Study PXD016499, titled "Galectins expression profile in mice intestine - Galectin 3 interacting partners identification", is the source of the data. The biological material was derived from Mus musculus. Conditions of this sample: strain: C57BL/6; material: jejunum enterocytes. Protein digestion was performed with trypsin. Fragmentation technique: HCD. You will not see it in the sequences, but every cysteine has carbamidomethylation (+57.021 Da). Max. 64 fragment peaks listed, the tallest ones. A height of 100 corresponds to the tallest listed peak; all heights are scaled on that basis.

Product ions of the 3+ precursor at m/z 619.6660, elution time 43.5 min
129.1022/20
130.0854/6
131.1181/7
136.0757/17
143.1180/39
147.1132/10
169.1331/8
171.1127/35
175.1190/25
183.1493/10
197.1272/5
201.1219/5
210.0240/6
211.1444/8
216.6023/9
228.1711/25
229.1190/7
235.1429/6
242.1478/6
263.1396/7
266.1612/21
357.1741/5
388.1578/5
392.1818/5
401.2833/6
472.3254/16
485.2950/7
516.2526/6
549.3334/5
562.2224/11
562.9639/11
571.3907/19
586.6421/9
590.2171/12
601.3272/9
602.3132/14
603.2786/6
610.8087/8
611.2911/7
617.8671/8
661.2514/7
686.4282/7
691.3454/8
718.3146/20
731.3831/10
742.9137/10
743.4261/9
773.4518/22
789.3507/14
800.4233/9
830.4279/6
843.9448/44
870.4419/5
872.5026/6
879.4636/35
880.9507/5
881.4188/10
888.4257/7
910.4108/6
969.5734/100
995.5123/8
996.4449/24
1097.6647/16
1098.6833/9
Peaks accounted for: 175.1190 is y1 +R | 401.2833 is y3 +LL | 472.3254 is y4 +A | 571.3907 is y5 +V | 686.4282 is y6 +D | 773.4518 is y7 +S | 969.5734 is y9 +PV | 485.2950 is y9²⁺ | 1097.6647 is y10 +K | 549.3334 is y10²⁺ | 617.8671 is y11²⁺ +H | 742.9137 is y13²⁺ +SY | 800.4233 is y14²⁺ +D | 843.9448 is y15²⁺ +S | 562.9639 is y15³⁺ | 879.4636 is y16²⁺ +A | 586.6421 is y16³⁺ | 171.1127 is b2 +VA | 888.4257 is b8 | 143.1180 is a2 | 169.1331 is internal PV-CO | 197.1272 is internal PV | 266.1612 is internal HK | 516.2526 is internal SYHK | 136.0757 is imm. Y
Top candidate: VASDSYHKPVSDVALLR (confidence 99%)
PTMs: none
Calculated mass: 1855.9792 Da
Intensity explained: 57%
Backbone bonds with an ion: 13 of 16
From protein: Lactase/phlorizin hydrolase (Lct, F8VPT3)
Organism: Mus musculus
Observed mass: 1855.976 Da